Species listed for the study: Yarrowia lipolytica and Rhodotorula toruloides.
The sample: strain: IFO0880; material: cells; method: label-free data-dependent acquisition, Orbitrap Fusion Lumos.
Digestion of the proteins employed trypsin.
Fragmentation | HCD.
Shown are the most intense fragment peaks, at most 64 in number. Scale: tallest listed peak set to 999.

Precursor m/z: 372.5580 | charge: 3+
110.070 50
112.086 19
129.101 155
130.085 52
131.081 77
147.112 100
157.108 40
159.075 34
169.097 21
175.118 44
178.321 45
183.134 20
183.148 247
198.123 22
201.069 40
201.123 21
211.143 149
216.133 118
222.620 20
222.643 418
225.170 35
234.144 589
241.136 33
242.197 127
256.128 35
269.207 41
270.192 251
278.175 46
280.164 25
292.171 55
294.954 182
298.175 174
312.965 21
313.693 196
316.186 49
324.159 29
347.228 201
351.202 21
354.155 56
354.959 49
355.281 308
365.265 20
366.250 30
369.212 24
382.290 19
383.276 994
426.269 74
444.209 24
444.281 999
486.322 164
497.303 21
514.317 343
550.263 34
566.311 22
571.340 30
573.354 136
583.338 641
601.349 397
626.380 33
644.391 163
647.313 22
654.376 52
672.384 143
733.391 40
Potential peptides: {"RILMSAPLSK": 0.99}
Share of listed intensity explained: 86% | Neutral mass: 1114.652 Da
Identified fragments: y1 (147.112), y2 (234.144), y3 (347.228), y4 (444.281), y4(2+) (222.643), y7 (733.391), b2 (270.192), b3 (383.276), b4 (514.317), b5 (601.349), b6 (672.384), y1-H2O (129.101), y1-NH3 (130.085), y2-H2O (216.133), y4-H2O (426.269), y5-H2O (497.303), b3-H2O (365.265), b3-NH3 (366.250), b3-H2O(2+) (183.134), b5-H2O (583.338), b5-H2O(2+) (292.171), b6-H2O (654.376), a2 (242.197), a3 (355.281), a4 (486.322), a5 (573.354), a6 (644.391), int SA-CO (131.081), int SA (159.075), int AP (169.097), int PL-CO (183.148), int LS (201.123), int PL (211.143), int SAP (256.128), int PLS-H2O (280.164), int PLS (298.175), int SAPL (369.212), imm(R-NH3) (112.086)